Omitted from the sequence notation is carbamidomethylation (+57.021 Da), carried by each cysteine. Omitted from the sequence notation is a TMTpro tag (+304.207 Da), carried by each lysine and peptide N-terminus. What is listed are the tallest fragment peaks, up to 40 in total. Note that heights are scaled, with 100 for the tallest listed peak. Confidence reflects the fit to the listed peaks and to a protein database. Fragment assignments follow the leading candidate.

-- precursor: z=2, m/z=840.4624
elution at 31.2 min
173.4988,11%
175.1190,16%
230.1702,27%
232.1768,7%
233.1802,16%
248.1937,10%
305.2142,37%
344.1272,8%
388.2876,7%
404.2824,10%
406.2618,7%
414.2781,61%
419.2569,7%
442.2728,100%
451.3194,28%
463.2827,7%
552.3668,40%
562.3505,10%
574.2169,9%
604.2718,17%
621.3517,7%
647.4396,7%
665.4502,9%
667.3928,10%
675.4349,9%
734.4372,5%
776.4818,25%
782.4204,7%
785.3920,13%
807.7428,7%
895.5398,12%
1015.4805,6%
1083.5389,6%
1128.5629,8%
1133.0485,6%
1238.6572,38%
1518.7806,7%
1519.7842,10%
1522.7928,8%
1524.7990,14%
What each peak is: y1 = 451.32, y2 = 552.37, y3 = 665.45, y5 = 895.54, y8 = 1238.66, b1 = 442.27, b4 = 785.39, b6 = 1015.48, b7 = 1128.56, y3-H2O = 647.44, y4-H2O = 776.48, a1 = 414.28, internal PMD = 344.13, internal PMDTE = 574.22, whole tag = 305.21
Match: HPMDTEITK
Estimated probability: 90%
Modifications: only the fixed ones
Molecular formula: C61[13C]14H124N14[15N]4O22S
Calculated mass: 1678.9209 Da
Backbone bonds with an ion: 5 of 8
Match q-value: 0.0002
From protein: AP-2 complex subunit alpha-2 (Ap2a2, P18484)
Residues: 858-866
Taxon: Rattus norvegicus
Residues whose order the peaks leave open: P2-D4, T5-E6
Probable second peptide in the scan: TQSIYDDTK, charge 2, m/z 839.96; its peaks: b3 = 621.35, y3 = 667.39, b4 = 734.44, y4 = 782.42

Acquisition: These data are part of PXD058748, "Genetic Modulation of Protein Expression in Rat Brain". This sample is of Rattus norvegicus origin. Sample details: material: whole brain. Digestion protease: trypsin. MS instrument: Orbitrap Fusion | fragmentation: HCD.